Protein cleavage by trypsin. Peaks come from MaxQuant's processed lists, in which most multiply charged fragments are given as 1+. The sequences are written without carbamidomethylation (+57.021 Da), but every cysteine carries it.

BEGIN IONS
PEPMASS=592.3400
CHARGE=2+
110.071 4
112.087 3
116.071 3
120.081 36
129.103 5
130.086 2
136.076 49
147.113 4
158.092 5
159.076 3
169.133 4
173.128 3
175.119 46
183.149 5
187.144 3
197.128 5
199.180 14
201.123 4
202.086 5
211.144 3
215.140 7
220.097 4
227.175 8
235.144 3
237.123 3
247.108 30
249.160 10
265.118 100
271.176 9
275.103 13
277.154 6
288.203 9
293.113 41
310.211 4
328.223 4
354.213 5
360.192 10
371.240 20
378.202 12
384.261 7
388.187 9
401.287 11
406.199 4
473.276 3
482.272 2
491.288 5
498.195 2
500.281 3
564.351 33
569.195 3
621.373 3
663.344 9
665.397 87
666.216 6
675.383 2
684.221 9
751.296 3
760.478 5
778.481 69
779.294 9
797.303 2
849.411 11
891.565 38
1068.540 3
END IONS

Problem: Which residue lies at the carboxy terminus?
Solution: Arginine (R)

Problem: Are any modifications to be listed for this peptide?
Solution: Nope.

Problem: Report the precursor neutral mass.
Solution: Neutral mass = 2 × (m/z − 1.00728) = 1182.665 Da.

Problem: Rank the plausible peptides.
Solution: EYLLTYLLR [99%]

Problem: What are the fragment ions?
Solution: a2 (265.118); y5 (665.397); y6 (778.481); immonium Y (136.076); y1 (175.119); b2 (293.113); y7 (891.565); y4 (564.351); internal-LL-28 (199.180); b2-18 (275.103); a3 (378.202); y3 (401.287); internal-YL-28 (249.160); b3-18 (388.187); y2-17 (271.176); y2 (288.203); internal-LL (227.175); internal-LT (215.140); y3-17 (384.261); internal-YL (277.154); y1-17 (158.092); internal-YLLT (491.288); y6-18 (760.478); internal-LT-18 (197.128); internal-LLT-18 (310.211); internal-LLT (328.223); b3 (406.199); internal-LT-28 (187.144); immonium R-17 (112.087)